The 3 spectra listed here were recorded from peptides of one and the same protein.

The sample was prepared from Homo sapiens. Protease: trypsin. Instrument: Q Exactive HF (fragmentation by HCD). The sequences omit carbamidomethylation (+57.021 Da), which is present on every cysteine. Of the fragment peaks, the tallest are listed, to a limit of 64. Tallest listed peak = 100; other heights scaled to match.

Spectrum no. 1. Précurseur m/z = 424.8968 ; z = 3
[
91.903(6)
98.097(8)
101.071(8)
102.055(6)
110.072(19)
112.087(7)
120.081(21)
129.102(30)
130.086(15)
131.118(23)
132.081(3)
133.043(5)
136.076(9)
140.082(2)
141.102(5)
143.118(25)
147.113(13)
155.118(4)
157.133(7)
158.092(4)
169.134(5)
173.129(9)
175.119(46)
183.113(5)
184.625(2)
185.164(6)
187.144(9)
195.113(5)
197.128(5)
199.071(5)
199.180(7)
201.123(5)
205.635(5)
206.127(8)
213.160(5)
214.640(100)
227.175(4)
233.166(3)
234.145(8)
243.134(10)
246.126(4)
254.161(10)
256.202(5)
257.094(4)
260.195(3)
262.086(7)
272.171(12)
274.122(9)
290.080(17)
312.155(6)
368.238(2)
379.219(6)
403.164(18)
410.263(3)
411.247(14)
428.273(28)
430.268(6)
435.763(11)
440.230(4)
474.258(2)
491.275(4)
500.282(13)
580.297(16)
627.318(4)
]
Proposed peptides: {"LCELLTDPRR": "confident"}
Peaks accounted for:
175.119 y1
428.273 y3
214.640 y3^2
379.219 y6^2
435.763 y7^2
500.282 y8^2
580.297 y9^2
274.122 b2
403.164 b3
158.092 y1-17
410.263 y3-18
411.247 y3-17
206.127 y3-17^2
627.318 y5-17
491.275 y8-18^2
246.126 a2
199.180 internal LL-28
227.175 internal LL
243.134 internal EL
254.161 internal PR
262.086 internal CE-28
290.080 internal CE
102.055 immonium E
112.087 immonium R-17
133.043 immonium C(cam)

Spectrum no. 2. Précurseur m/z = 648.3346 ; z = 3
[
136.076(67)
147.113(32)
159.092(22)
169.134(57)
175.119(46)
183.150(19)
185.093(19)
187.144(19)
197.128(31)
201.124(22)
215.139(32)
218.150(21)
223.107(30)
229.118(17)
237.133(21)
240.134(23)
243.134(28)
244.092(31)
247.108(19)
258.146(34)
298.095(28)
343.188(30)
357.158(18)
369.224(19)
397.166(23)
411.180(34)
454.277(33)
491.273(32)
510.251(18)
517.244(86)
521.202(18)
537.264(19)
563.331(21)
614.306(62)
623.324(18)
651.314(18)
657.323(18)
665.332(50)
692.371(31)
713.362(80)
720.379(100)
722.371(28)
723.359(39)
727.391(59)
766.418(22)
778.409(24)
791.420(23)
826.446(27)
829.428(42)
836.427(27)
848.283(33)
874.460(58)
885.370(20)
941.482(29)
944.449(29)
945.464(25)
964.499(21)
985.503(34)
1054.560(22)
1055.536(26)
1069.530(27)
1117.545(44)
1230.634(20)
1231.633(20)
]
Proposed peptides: {"KEVCPVLDQFLCHVAK": "confident"}
Peaks accounted for:
147.113 y1
218.150 y2
454.277 y4
727.391 y6
874.460 y7
1117.545 y9
1230.634 y10
258.146 b2
517.244 b4
614.306 b5
713.362 b6
826.446 b7
941.482 b8
1069.530 b9
201.124 y2-17
985.503 y8-17
240.134 b2-18
357.158 internal VCP
397.166 internal CHV
411.180 internal LCH
510.251 internal LCHV
1231.633 y10 M+1

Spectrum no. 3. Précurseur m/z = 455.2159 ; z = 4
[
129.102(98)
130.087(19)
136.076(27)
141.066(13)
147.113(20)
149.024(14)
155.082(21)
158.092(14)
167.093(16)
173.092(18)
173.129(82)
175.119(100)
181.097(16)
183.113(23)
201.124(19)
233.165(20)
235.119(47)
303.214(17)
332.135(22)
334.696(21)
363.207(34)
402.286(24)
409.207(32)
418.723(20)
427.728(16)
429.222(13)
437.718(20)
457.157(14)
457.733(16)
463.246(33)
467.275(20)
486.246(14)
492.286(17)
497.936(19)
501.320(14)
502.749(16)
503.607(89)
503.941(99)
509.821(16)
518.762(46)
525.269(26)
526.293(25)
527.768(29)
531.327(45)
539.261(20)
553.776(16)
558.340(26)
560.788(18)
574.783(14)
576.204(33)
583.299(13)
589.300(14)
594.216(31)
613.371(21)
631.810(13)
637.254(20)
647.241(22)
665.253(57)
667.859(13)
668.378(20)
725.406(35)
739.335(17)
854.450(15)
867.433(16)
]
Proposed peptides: {"HPDEDAVEAEGHEVKR": "confident"}
Peaks accounted for:
175.119 y1
303.214 y2
402.286 y3
531.327 y4
668.378 y5
334.696 y5^2
725.406 y6
363.207 y6^2
854.450 y7
427.728 y7^2
463.246 y8^2
527.768 y9^2
235.119 b2
594.216 b5
665.253 b6
158.092 y1-17
418.723 y7-18^2
518.762 y9-18^2
332.135 b3-18
576.204 b5-18
647.241 b6-18
637.254 a6
457.157 internal PDED

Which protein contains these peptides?
Serine/threonine-protein phosphatase 4 regulatory subunit 2 (PPP4R2, Q9NY27).

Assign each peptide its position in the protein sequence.
KEVCPVLDQFLCHVAK (19-34), LCELLTDPRR (104-113), HPDEDAVEAEGHEVKR (232-247).

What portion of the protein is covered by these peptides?
The peptides cover 42 of the 417 residues, i.e. 10%.